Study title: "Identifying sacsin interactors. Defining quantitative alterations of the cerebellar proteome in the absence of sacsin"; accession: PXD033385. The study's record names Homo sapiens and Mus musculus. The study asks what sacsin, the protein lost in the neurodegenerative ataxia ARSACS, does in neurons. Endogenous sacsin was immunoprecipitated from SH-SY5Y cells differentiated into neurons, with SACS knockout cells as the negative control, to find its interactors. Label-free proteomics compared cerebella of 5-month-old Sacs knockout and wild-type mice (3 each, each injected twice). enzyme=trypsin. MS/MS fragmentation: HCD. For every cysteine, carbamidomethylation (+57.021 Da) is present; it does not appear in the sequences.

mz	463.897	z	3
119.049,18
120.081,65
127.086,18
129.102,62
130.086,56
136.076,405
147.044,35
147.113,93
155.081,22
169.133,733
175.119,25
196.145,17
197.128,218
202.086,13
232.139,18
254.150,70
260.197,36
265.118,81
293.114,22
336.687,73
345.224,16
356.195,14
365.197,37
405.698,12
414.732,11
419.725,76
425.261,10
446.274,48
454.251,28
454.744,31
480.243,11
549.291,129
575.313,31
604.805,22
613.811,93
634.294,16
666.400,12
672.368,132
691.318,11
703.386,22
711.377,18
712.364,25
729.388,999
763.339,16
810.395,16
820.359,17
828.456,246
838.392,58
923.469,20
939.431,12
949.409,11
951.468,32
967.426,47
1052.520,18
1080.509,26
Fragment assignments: 147.113: y1+ | 260.197: y2+ | 549.291: y9++ | 613.811: y10++ | 293.114: b2+ | 129.102: y1-H2O+ | 130.086: y1-NH3+ | 446.274: y4-H2O+ | 604.805: y10-H2O++ | 265.118: a2+ | 120.081: F immonium | 136.076: Y immonium
Peptide: YEAQRYDGFLK
Conf.: 90%
Molecular formula: C64H92N16O19
Theoretical neutral mass: 1388.6725 Da
Matched intensity: 25%
Measured neutral mass: 1388.669 Da
Order not fixed by the main ion series: A3-F9